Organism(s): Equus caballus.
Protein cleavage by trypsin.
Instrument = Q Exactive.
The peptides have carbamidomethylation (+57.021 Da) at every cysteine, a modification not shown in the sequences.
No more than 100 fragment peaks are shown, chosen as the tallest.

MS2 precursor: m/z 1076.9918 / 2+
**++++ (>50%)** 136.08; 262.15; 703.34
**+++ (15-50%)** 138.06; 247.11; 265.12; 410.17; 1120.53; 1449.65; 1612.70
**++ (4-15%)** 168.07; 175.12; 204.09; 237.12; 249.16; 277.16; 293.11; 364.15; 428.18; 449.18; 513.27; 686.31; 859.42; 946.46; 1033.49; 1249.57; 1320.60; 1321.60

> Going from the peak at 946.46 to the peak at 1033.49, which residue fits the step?
The observed gap, 87.03, agrees with the residue mass of serine (S), 87.03.

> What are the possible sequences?
YTYIYEAESSSGVPGTADSR [very strong]

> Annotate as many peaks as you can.
imm Y = 136.08, y1 = 175.12, a2 = 237.12, b2-H2O = 247.11, int(YI-CO) = 249.16, y2 = 262.15, b2 = 265.12, int(YI) = 277.16, int(YE) = 293.11, int(YEA) = 364.15, b3-H2O = 410.17, b3 = 428.18, b5-H2O = 686.31, y7 = 703.34, y9 = 859.42, y10 = 946.46, y11 = 1033.49, y12 = 1120.53, y13 = 1249.57, y14 = 1320.60, y14 13C = 1321.60, y15 = 1449.65, y16 = 1612.70

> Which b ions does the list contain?
b2 and b3.

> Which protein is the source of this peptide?
Apolipoprotein B (APOB, A0A3Q2HRX3), residues 47 to 66.